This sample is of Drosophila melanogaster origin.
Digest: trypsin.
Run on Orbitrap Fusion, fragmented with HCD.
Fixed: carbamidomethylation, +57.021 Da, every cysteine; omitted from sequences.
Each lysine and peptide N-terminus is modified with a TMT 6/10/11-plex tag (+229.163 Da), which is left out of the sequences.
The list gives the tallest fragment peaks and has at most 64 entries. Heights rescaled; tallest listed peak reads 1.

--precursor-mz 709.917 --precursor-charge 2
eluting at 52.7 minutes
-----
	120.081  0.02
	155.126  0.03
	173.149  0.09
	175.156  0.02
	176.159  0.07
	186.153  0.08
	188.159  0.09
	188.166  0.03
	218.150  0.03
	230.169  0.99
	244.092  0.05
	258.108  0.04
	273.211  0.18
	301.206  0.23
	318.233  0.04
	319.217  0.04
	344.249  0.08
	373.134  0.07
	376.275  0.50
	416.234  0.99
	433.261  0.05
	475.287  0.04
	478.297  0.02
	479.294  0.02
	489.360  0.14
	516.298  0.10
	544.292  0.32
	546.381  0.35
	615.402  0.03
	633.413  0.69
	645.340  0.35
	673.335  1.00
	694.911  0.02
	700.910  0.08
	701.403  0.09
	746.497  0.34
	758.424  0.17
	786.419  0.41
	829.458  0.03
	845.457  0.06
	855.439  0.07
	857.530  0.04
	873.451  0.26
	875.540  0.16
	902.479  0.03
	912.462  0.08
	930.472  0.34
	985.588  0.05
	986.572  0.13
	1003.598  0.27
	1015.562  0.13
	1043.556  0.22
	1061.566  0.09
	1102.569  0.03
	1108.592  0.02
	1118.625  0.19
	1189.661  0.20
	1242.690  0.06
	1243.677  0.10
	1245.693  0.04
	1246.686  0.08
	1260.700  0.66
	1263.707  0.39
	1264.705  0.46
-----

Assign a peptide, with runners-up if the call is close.
ADQEISGLK
Probability: 0.99

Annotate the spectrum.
[(230.169, "whole tag"), (244.092, "internal DQ"), (258.108, "internal QE"), (273.211, "a1+"), (301.206, "b1+"), (373.134, "internal DQE"), (376.275, "y1+"), (416.234, "b2+"), (489.360, "y2+"), (516.298, "a3+"), (544.292, "b3+"), (546.381, "y3+"), (615.402, "y4-H2O+"), (633.413, "y4+"), (645.340, "a4+"), (673.335, "b4+"), (700.910, "precursor-H2O++"), (701.403, "precursor-NH3++"), (746.497, "y5+"), (758.424, "a5+"), (786.419, "b5+"), (845.457, "a6+"), (855.439, "b6-H2O+"), (857.530, "y6-H2O+"), (873.451, "b6+"), (875.540, "y6+"), (902.479, "a7+"), (912.462, "b7-H2O+"), (930.472, "b7+"), (985.588, "y7-H2O+"), (986.572, "y7-NH3+"), (1003.598, "y7+"), (1015.562, "a8+"), (1043.556, "b8+"), (1118.625, "y8+")]